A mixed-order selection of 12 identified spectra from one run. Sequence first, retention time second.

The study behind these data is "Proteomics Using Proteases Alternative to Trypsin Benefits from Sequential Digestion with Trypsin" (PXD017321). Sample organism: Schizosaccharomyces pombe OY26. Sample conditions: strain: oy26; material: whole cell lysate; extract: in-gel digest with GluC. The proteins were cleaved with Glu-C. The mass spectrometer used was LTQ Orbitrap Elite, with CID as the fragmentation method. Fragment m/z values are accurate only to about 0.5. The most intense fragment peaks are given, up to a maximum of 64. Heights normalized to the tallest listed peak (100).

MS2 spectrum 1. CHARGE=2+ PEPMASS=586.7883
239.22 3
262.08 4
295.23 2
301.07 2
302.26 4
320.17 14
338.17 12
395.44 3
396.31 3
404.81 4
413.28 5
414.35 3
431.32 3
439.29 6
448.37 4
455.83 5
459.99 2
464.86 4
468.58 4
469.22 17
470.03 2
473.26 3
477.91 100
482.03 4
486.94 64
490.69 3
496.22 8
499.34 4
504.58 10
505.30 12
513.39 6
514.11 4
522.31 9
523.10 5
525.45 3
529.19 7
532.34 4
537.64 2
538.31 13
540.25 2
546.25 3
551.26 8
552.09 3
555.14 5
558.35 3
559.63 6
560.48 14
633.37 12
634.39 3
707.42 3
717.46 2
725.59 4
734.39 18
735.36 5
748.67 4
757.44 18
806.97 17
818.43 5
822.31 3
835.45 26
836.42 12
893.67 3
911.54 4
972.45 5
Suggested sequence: SIHTTGKWNE
Confidence in the match: 99%
Explained peaks:
- y2, 262.08
- b3-H2O, 320.17
- b3, 338.17
- b4, 439.29
- y3, 448.37
- y8-H2O²⁺, 477.91
- y8²⁺, 486.94
- b5-H2O, 522.31
- b5, 540.25
- y4-H2O, 558.35
- y5, 633.37
- y5 isotope, 634.39
- b7-H2O, 707.42
- y6, 734.39
- y6 isotope, 735.36
- y7-NH3, 818.43
- y7, 835.45
- y7 isotope, 836.42
- b8, 911.54
- y8, 972.45
Retention time: 40.4 min

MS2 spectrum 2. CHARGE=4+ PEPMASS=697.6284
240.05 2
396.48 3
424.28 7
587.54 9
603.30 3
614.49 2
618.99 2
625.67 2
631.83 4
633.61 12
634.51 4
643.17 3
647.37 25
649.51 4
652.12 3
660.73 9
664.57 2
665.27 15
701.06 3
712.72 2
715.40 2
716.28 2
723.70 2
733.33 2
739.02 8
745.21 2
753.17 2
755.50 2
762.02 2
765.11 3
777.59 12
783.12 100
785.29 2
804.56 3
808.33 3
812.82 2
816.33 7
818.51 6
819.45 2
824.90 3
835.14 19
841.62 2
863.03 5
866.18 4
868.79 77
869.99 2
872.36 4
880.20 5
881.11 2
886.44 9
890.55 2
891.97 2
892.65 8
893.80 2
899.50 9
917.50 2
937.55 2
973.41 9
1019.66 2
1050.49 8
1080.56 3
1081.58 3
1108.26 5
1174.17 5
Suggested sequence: LATGVPIVYHLDKDGKYVSKELIDN
Confidence in the match: 99%
Explained peaks:
- b5-H2O, 424.28
- y5, 603.30
- y11²⁺, 633.61
- y20³⁺, 783.12
- y7, 818.51
- y7 isotope, 819.45
- y22³⁺, 835.14
- y23³⁺ or y15²⁺, 868.79
- y8-H2O, 899.50
- y8, 917.50
- y9, 1080.56
Retention time: 85.6 min

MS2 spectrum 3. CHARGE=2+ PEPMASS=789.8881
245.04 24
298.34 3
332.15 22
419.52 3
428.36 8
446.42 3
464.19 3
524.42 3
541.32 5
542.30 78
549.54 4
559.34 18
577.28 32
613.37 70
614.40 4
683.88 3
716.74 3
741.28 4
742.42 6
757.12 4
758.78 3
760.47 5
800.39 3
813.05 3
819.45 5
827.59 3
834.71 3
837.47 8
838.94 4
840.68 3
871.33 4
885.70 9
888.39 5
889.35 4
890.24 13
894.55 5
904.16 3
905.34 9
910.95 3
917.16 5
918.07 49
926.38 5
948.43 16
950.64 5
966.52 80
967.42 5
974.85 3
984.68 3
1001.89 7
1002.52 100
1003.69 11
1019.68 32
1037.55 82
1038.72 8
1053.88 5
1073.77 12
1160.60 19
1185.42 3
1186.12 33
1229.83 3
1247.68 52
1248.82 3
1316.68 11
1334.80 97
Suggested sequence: FTGISAPYEAPISPE
Confidence in the match: 99%
Explained peaks:
- y2, 245.04
- y3, 332.15
- y5, 542.30
- b6-H2O, 559.34
- b6, 577.28
- y6, 613.37
- y6 isotope, 614.40
- y7, 742.42
- b8-H2O, 819.45
- b8, 837.47
- y8, 905.34
- b9-H2O, 948.43
- b9, 966.52
- b9 isotope, 967.42
- y9, 1002.52
- y9 isotope, 1003.69
- b10, 1037.55
- b10 isotope, 1038.72
- y11, 1160.60
- b12, 1247.68
- b12 isotope, 1248.82
- b13-H2O, 1316.68
- b13, 1334.80
Retention time: 103.8 min

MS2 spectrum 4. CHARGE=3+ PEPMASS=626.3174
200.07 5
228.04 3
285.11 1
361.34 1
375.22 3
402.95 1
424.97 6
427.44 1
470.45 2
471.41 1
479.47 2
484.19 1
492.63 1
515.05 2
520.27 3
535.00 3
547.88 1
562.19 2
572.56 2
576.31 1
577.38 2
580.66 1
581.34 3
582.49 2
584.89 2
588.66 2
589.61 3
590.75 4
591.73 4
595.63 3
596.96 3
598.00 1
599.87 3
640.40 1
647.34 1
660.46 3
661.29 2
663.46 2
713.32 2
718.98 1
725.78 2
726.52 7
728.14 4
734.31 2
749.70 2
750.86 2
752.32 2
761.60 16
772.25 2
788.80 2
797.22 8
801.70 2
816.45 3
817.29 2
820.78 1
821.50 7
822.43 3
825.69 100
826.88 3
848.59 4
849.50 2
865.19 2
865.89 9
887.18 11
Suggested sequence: NLGAAMVGRSVSSLEEKE
Confidence in the match: 99%
Explained peaks:
- a2, 200.07
- b2, 228.04
- b10²⁺, 479.47
- y12²⁺, 660.46
- y6, 734.31
- y14²⁺, 761.60
- y7, 821.50
- y7 isotope, 822.43
- y16²⁺, 825.69
- b17²⁺, 865.89
Retention time: 75.6 min

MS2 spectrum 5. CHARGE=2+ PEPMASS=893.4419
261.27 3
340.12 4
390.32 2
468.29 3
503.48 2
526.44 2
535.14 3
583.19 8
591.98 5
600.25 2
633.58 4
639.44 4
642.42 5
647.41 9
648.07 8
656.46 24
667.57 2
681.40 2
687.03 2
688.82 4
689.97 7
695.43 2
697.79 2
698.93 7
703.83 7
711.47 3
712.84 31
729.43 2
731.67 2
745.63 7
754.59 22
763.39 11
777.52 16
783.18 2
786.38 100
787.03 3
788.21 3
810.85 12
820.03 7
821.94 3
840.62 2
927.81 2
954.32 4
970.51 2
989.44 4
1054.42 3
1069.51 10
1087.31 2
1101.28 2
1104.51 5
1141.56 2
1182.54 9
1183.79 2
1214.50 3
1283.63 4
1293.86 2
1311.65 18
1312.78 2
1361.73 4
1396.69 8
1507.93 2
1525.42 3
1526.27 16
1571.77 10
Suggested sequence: TIPLEQDKENDLELE
Confidence in the match: 99%
Explained peaks:
- y2, 261.27
- y3, 390.32
- y4, 503.48
- a5, 526.44
- y11²⁺, 681.40
- b13-H2O²⁺, 754.59
- b13²⁺, 763.39
- y13-H2O²⁺, 777.52
- y13²⁺, 786.38
- y8, 989.44
- b9, 1054.42
- y9, 1104.51
- y10-H2O, 1214.50
- b11, 1283.63
- y11, 1361.73
- b12, 1396.69
- b13-H2O, 1507.93
- y13, 1571.77
Retention time: 86.4 min

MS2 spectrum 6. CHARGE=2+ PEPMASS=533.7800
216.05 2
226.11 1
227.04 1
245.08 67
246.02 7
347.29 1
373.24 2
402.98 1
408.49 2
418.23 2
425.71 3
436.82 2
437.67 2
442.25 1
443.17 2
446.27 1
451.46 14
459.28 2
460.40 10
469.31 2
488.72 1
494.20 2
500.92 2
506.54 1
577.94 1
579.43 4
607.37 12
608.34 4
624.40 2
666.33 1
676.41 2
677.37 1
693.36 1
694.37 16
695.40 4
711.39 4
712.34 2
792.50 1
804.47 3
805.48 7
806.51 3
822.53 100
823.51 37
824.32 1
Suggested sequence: RYSSISKPE
Confidence in the match: 99%
Explained peaks:
- y2, 245.08
- y3, 373.24
- y4-NH3, 443.17
- b8-H2O²⁺, 451.46
- y4, 460.40
- b4, 494.20
- a5, 579.43
- b5, 607.37
- b5 isotope, 608.34
- b6-H2O, 676.41
- b6, 694.37
- b6 isotope, 695.40
- b7-H2O, 804.47
- b7-NH3, 805.48
- b7-NH3 isotope, 806.51
- b7, 822.53
- b7 isotope, 823.51
Retention time: 35.8 min

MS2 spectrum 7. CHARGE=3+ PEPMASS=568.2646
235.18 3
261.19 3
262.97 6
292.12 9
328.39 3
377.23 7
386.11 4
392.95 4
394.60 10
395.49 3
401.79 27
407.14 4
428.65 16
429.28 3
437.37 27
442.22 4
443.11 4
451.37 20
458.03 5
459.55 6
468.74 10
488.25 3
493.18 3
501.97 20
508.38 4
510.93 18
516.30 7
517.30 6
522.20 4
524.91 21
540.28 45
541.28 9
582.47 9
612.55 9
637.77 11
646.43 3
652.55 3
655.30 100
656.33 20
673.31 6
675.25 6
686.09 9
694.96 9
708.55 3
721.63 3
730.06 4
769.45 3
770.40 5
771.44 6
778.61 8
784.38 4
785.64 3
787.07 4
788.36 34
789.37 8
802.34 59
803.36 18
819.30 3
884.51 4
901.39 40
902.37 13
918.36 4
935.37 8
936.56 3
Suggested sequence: IMHYQDLFDYKTE
Confidence in the match: 99%
Explained peaks:
- y3, 377.23
- b6²⁺, 394.60
- y6²⁺, 401.79
- b7²⁺, 451.37
- b8²⁺, 524.91
- y4, 540.28
- y4 isotope, 541.28
- b9²⁺, 582.47
- y5, 655.30
- b5, 673.31
- y6-H2O, 784.38
- b6, 788.36
- b6 isotope, 789.37
- y6, 802.34
- y6 isotope, 803.36
- b7, 901.39
- b7 isotope, 902.37
Retention time: 87.1 min

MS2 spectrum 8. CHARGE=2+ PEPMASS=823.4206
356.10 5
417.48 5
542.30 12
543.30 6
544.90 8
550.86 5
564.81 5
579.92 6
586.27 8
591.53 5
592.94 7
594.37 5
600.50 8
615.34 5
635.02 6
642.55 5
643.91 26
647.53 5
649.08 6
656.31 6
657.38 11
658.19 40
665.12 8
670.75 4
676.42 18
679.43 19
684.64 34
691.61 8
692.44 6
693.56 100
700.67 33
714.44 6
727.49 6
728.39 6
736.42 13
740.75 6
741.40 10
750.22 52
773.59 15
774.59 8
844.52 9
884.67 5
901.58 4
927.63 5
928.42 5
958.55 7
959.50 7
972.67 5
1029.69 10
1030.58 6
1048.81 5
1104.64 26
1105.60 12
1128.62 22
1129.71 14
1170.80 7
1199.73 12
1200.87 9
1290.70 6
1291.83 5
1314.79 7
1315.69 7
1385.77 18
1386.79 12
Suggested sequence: GVAQWPYRAVADAIE
Confidence in the match: 99%
Explained peaks:
- b5, 542.30
- b11²⁺, 600.50
- b12²⁺, 658.19
- b13-H2O²⁺, 684.64
- b13²⁺, 693.56
- y13-H2O²⁺, 736.42
- b14²⁺, 750.22
- y8, 844.52
- b8, 958.55
- b9, 1029.69
- b9 isotope, 1030.58
- y10, 1104.64
- y10 isotope, 1105.60
- b10, 1128.62
- b10 isotope, 1129.71
- b11, 1199.73
- b11 isotope, 1200.87
- y11, 1290.70
- y11 isotope, 1291.83
- b12, 1314.79
- b12 isotope, 1315.69
- b13, 1385.77
- b13 isotope, 1386.79
Retention time: 99.0 min

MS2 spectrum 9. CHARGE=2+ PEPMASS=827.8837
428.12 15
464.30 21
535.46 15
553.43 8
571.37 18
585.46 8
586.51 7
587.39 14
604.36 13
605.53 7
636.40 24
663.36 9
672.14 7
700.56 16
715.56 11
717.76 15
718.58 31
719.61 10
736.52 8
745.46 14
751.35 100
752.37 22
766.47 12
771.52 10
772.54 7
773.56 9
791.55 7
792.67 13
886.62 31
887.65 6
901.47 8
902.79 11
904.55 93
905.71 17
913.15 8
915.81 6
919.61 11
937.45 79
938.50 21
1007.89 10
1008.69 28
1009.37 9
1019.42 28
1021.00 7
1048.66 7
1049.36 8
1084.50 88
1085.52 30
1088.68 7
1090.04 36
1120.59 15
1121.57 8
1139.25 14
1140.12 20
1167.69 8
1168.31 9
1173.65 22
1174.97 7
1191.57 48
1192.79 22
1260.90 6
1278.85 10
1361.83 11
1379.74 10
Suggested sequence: LAADSIFWDTASTQE
Confidence in the match: 99%
Explained peaks:
- y4, 464.30
- b6-H2O, 553.43
- b6, 571.37
- y6, 636.40
- b7, 718.58
- b7 isotope, 719.61
- y7, 751.35
- y7 isotope, 752.37
- b8, 904.55
- b8 isotope, 905.71
- y8, 937.45
- y8 isotope, 938.50
- b9, 1019.42
- y9, 1084.50
- y9 isotope, 1085.52
- b10, 1120.59
- b10 isotope, 1121.57
- b11-H2O, 1173.65
- b11, 1191.57
- b13, 1379.74
Retention time: 115.6 min

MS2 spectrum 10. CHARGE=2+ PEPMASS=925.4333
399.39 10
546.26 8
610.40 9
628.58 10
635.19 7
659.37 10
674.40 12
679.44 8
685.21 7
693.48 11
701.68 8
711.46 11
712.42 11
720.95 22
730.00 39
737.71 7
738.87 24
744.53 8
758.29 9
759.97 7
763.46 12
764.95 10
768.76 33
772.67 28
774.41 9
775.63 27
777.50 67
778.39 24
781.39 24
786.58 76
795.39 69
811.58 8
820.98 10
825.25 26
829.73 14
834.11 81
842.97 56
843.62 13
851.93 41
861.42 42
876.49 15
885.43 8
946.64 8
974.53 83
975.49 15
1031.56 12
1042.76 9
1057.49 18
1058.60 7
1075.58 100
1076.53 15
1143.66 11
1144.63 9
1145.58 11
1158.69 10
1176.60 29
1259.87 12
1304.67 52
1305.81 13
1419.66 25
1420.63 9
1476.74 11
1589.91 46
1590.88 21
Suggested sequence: SDDC[+57.0215]INRLTTQDGLLE
Confidence in the match: 99%
Explained peaks:
- y5, 546.26
- y6, 674.40
- b13²⁺, 738.87
- b14²⁺, 795.39
- b15²⁺, 851.93
- b7, 861.42
- y8, 876.49
- b8, 974.53
- b8 isotope, 975.49
- b9-H2O, 1057.49
- b9, 1075.58
- b9 isotope, 1076.53
- y10, 1145.58
- b10-H2O, 1158.69
- b10, 1176.60
- y11, 1259.87
- b11, 1304.67
- b11 isotope, 1305.81
- b12, 1419.66
- b12 isotope, 1420.63
- b13, 1476.74
- b14, 1589.91
- b14 isotope, 1590.88
Retention time: 91.4 min

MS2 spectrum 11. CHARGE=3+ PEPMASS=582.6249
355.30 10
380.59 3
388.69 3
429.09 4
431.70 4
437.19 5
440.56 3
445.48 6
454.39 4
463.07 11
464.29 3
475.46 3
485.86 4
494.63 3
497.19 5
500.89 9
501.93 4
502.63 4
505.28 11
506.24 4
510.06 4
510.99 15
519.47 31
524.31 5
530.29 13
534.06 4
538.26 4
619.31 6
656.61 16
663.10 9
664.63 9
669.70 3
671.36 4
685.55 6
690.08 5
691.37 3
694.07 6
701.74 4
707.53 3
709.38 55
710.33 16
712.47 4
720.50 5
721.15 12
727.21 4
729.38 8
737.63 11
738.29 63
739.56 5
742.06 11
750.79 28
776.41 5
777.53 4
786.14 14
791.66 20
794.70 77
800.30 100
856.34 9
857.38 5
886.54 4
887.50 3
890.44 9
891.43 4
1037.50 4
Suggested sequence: SAIYRNANFPDHLVE
Confidence in the match: 99%
Explained peaks:
- y6²⁺, 355.30
- b7²⁺, 388.69
- b12³⁺, 463.07
- y8²⁺, 485.86
- y4, 497.19
- b13³⁺, 500.89
- b9²⁺, 519.47
- y13³⁺, 530.29
- y11²⁺, 656.61
- y6-H2O, 691.37
- y6, 709.38
- y6 isotope, 710.33
- y12²⁺, 738.29
- b13²⁺, 750.79
- b7, 776.41
- y13²⁺, 794.70
- b14²⁺, 800.30
- y7, 856.34
- y7 isotope, 857.38
- b8, 890.44
- b8 isotope, 891.43
- b9, 1037.50
Retention time: 76.2 min

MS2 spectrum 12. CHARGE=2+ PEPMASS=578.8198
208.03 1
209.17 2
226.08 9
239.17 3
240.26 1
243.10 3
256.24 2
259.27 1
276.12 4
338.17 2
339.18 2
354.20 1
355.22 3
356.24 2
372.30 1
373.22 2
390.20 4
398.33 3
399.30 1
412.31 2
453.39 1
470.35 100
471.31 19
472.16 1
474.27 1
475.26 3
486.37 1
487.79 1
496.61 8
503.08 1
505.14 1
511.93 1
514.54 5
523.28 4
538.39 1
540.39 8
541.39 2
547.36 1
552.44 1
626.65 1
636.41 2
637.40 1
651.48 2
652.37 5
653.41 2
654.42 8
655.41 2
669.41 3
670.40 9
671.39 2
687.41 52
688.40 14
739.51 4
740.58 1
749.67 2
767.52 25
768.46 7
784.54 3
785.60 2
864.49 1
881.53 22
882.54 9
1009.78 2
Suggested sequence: VRVDPSLNKE
Confidence in the match: 99%
Explained peaks:
- b2-NH3, 239.17
- y2, 276.12
- b3-NH3, 338.17
- b3, 355.22
- y3-NH3, 373.22
- y3, 390.20
- b4, 470.35
- b4 isotope, 471.31
- b6-H2O, 636.41
- b6, 654.42
- b6 isotope, 655.41
- y6-H2O, 669.41
- y6-NH3, 670.40
- y6-NH3 isotope, 671.39
- y6, 687.41
- y6 isotope, 688.40
- a7, 739.51
- b7, 767.52
- b7 isotope, 768.46
- y7-H2O, 784.54
- b8, 881.53
- b8 isotope, 882.54
Retention time: 45.6 min